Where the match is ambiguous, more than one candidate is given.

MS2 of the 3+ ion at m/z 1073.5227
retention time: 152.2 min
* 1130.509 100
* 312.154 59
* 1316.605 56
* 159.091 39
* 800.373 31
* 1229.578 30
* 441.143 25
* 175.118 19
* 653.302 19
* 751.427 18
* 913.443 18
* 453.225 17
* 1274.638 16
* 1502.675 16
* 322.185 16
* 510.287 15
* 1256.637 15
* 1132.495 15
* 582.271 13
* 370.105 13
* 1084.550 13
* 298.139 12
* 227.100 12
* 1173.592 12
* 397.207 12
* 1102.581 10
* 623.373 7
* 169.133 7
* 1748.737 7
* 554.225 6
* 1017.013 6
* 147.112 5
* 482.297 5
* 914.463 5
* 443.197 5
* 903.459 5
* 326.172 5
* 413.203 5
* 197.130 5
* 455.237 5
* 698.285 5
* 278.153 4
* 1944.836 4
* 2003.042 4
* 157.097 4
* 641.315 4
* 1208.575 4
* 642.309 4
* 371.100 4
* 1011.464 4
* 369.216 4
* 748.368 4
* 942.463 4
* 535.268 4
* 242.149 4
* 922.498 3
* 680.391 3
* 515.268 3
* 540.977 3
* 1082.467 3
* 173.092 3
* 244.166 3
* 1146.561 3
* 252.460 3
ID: APEVLLQSTYATPVDMWSVGC[Carbamidomethyl]IFAEMFR - confident
Calculated mass: 3217.5287 Da; Error: +5.5 ppm; Explained intensity: 79%; Cleavages seen: 20 of 27; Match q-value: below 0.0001; Source protein: Cyclin-dependent kinase 4 (CDK4, P11802); Residues: 182-209; Species: Homo sapiens; Precursor neutral mass: 3217.546 Da
Interpreted peaks:
* 1130.509 100 y9
* 312.154 59 internal-PVD
* 1316.605 56 y11
* 159.091 39 imm(W)
* 800.373 31 y6
* 1229.578 30 y10
* 441.143 25 unassigned
* 175.118 19 y1
* 653.302 19 y5
* 751.427 18 b7
* 913.443 18 y7
* 453.225 17 y3
* 1274.638 16 b12
* 1502.675 16 y12
* 322.185 16 y2
* 510.287 15 b5
* 1256.637 15 b12-H2O
* 1132.495 15 unassigned
* 582.271 13 y4
* 370.105 13 unassigned
* 1084.550 13 b10-H2O
* 298.139 12 b3
* 227.100 12 internal-PE
* 1173.592 12 b11
* 397.207 12 b4
* 1102.581 10 b10
* 623.373 7 b6
* 169.133 7 unassigned
* 1748.737 7 y14
* 554.225 6 unassigned
* 1017.013 6 unassigned
* 147.112 5 unassigned
* 482.297 5 a5
* 914.463 5 unassigned
* 443.197 5 unassigned
* 903.459 5 unassigned
* 326.172 5 internal-PEV
* 413.203 5 internal-TPVD
* 197.130 5 unassigned
* 455.237 5 unassigned
* 698.285 5 unassigned
* 278.153 4 unassigned
* 1944.836 4 y16
* 2003.042 4 unassigned
* 157.097 4 internal-VG
* 641.315 4 unassigned
* 1208.575 4 unassigned
* 642.309 4 unassigned
* 371.100 4 unassigned
* 1011.464 4 unassigned
* 369.216 4 unassigned
* 748.368 4 unassigned
* 942.463 4 unassigned
* 535.268 4 unassigned
* 242.149 4 internal-LQ
* 922.498 3 b9-NH3
* 680.391 3 internal-PEVLLQ
* 515.268 3 unassigned
* 540.977 3 unassigned
* 1082.467 3 unassigned
* 173.092 3 internal-AT
* 244.166 3 unassigned
* 1146.561 3 unassigned
* 252.460 3 unassigned

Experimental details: Sample organism: Homo sapiens. The sample: material: primary meningeal cells; extract: tryptic digest, total proteome. The peptides come from proteins digested with trypsin. Spectra from Q Exactive HF.